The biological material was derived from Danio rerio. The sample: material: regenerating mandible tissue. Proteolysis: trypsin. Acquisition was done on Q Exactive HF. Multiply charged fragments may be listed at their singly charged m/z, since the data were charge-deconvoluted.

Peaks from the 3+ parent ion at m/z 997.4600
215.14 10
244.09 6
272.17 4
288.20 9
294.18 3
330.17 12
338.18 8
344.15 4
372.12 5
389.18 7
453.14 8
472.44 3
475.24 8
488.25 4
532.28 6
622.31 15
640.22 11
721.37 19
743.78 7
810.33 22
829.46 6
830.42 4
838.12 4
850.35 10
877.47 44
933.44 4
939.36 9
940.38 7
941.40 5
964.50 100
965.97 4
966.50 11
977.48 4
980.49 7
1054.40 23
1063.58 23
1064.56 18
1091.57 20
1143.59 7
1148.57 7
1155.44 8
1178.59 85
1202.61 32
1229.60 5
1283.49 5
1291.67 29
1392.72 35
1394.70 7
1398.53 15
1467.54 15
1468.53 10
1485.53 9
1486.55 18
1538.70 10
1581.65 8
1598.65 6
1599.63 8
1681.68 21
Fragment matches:
y2 +YR	338.18
y3 +H	475.24
y4 +F	622.31
y5 +V	721.37
y7 +GV	877.47
y8 +S	964.50
y9 +V	1063.58
y9²⁺	532.28
y10 +D	1178.59
y11 +L	1291.67
y12 +T	1392.72
b3 +C(+39.99)EV	372.12
b5 +MH	640.22
b7 +GI	810.33
b8 +E	939.36
b9 +D	1054.40
b10 +T	1155.44
b11 +Q	1283.49
b12 +D	1398.53
b14 +SI	1598.65
b15²⁺ +T	850.35
b13-H2O	1467.54
b13-NH3	1468.53
b15-H2O	1681.68
int IT	215.14
int QD	244.09
int TLD	330.17
Putative peptide: C(+39.99)EVMHGIEDTQDSITLDVSGVVFHYR
Certainty: 70%